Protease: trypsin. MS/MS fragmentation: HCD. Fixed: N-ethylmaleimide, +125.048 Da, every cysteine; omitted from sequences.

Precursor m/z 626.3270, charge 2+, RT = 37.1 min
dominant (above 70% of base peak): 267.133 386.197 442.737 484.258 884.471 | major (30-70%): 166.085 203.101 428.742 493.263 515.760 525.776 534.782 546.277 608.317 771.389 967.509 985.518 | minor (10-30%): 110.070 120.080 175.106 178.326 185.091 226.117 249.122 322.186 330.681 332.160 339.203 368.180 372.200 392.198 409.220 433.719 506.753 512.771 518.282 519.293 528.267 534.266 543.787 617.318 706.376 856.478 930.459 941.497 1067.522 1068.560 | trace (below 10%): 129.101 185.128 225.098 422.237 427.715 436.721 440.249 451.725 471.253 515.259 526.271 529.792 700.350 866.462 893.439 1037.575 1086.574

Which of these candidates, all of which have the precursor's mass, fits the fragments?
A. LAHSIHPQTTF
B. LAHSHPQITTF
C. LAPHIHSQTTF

B - LAHSHPQITTF. Number of matched b and y ions: 15 for A, 19 for B and 12 for C.

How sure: 99%
Peak annotations:
110.070  immonium H
120.080  immonium F
166.085  y1
175.106  internal-TT-CO
185.091  internal-TT-H2O
185.128  b2
203.101  internal-TT
225.098  internal-HS
226.117  internal-PQ
249.122  y2-H2O
267.133  y2
322.186  b3
339.203  internal-PQI
368.180  y3
386.197  b7(2+)
409.220  b4
440.249  internal-PQIT
442.737  b8(2+)
484.258  b9-H2O(2+)
493.263  b9(2+)
518.282  a5
528.267  b5-H2O
534.266  y9(2+)
534.782  b10-H2O(2+)
543.787  b10(2+)
546.277  b5
617.318  parent-H2O(2+)
706.376  y6
771.389  b7
856.478  a8
866.462  b8-H2O
884.471  b8
930.459  y8
967.509  b9-H2O
985.518  b9
1067.522  y9
1068.560  b10-H2O
1086.574  b10